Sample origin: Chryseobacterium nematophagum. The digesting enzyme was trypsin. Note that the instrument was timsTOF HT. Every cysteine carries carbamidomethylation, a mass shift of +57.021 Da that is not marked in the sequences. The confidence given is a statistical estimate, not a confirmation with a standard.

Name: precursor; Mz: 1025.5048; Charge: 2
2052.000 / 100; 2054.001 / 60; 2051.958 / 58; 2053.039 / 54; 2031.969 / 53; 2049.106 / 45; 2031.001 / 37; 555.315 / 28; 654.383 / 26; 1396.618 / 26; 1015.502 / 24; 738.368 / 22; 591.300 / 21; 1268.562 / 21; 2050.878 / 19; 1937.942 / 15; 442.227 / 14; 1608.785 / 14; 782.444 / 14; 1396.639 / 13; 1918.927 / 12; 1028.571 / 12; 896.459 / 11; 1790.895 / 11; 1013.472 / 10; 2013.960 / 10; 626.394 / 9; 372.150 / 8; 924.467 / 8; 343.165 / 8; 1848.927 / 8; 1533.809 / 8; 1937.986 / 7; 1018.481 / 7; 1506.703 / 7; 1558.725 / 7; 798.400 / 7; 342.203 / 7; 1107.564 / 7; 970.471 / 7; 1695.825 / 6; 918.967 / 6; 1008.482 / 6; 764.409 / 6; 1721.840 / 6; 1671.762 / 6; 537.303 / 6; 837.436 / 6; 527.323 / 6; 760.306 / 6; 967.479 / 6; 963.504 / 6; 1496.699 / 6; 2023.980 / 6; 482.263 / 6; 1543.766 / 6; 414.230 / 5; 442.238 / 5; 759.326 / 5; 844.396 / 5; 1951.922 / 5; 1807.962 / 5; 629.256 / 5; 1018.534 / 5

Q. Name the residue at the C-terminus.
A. K, lysine.

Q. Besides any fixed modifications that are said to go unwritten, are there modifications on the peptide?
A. No, there is none to report.

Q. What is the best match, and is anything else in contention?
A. VDGGILVQDNDSVFSEDIK - 99%

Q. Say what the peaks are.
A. 591.300 y5, 738.368 y6, 837.436 y7, 924.467 y8, 1268.562 y11, 1396.618 y12, 1608.785 y14, 1721.840 y15, 442.227 b5, 555.315 b6, 654.383 b7, 782.444 b8, 537.303 b6-H2O, 527.323 a6

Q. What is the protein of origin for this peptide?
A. Bifunctional purine biosynthesis protein PurH (purH, A0A3M7LAK7), residues 362 to 380.

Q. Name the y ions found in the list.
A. y5, y6, y7, y8, y11, y12, y14 and y15.

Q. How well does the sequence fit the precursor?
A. Using the theoretical m/z of 1025.5024, one obtains an error of +2.3 ppm.